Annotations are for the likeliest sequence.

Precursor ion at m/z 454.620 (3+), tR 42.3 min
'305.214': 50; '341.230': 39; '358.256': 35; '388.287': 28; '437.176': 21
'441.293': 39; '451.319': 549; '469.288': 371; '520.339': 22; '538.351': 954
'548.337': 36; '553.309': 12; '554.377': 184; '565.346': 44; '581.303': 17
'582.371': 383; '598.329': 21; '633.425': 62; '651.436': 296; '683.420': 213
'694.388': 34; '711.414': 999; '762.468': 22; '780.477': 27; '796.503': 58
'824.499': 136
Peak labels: 305.214 tag ion, 341.230 b3, 441.293 a4, 451.319 y1, 469.288 b4, 520.339 y2-H2O, 538.351 y2, 554.377 a5, 565.346 b5-NH3, 582.371 b5, 633.425 y3-H2O, 651.436 y3, 683.420 a6, 694.388 b6-NH3, 711.414 b6, 762.468 y4-H2O, 780.477 y4, 796.503 a7, 824.499 b7
Best hit: ARLQLELSK(+304.21), 99%
PTMs: a TMTpro tag on K9
Formula: C54[13C]7H109N15[15N]2O17
Matched intensity: 96%
Protein: Prelamin-A/C (LMNA, P02545)
Residues: 100-108
Residues the ladder does not order: A1-L3

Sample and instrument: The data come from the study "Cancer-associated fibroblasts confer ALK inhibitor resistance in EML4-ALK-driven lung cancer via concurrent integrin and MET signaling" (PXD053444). Species: Homo sapiens. Sample details: run type: fraction series; extract: whole proteome (no phospho-enrichment); tmt channels: vehicle (DMSO) or ALK inhibitor (AL1), monoculture or coculture with fibroblasts, 4 replicates each; fraction: 14. Proteins were subjected to digestion with trypsin. The instrument was Q Exactive.